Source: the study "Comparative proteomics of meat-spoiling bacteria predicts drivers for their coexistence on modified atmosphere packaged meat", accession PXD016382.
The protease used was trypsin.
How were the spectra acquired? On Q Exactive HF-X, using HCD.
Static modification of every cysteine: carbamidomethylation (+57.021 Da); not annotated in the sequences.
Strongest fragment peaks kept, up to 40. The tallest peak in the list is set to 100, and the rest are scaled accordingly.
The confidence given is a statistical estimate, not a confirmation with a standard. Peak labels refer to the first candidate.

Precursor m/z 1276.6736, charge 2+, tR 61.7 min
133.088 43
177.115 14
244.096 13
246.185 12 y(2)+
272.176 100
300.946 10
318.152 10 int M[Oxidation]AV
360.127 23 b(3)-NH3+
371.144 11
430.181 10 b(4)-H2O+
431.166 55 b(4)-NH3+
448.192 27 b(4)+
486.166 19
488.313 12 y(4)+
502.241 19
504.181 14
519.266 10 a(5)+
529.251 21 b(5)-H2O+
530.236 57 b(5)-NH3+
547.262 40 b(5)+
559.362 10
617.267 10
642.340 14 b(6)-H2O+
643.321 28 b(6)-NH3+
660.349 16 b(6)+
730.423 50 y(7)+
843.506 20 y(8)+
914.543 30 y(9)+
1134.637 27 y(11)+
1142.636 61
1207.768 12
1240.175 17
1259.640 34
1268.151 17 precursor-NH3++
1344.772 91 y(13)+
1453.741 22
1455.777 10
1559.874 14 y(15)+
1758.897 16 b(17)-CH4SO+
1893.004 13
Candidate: QTM[Oxidation]AVISDMSQPLGYAIGNALEVK
Reliability: 90%
Elemental formula: C110H182N28O37S2; Mass error: +26.0 ppm; Explained intensity: 58%; Bond coverage: 11 of 23; Measured neutral mass: 2551.333 Da; Residues the ladder does not order: Q1-A4, S7-M9, S10-Q11, P12-L13, G14-Y15, G18-A20, L21-E22, V23-K24